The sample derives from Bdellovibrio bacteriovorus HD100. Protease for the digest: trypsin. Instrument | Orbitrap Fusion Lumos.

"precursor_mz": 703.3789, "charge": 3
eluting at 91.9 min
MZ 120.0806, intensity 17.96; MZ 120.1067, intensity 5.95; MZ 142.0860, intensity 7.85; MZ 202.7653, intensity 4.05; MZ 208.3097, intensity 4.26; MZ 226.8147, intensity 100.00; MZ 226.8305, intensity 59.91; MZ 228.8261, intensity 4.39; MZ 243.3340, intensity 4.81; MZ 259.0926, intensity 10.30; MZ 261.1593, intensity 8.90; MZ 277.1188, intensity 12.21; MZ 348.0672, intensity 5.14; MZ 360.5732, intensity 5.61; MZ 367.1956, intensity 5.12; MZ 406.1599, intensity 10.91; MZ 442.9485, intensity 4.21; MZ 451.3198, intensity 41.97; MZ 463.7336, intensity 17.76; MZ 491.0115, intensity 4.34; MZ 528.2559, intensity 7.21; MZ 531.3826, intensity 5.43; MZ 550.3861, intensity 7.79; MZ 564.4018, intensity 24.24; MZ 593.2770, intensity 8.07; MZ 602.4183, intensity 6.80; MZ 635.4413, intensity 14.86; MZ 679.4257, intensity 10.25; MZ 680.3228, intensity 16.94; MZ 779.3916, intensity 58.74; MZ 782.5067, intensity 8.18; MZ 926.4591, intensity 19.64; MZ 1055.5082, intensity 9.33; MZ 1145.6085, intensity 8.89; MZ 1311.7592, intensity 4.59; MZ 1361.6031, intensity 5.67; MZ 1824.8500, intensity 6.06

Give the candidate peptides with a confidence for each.
(+304.21)-MDEVFEEAAFALK(+304.21)
Match probability: 99%

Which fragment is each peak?
779.3916 b4 | 451.3198 y1 | 564.4018 y2 | 926.4591 b5 | 120.0806 imm F | 680.3228 b3 | 635.4413 y3 | 406.1599 internal FEE | 1055.5082 b6 | 782.5067 y4

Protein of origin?
peptidylprolyl isomerase (prsA, Q6MR41), residues 56 to 68.

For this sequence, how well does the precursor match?
Theory gives m/z 703.3792; the error is then -0.4 ppm.

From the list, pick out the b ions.
b3, b4, b5 and b6.

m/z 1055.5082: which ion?
Ion: b6. m/z: 1055.5082. Corresponds to the first 6 residues (MDEVFE), charge 1+.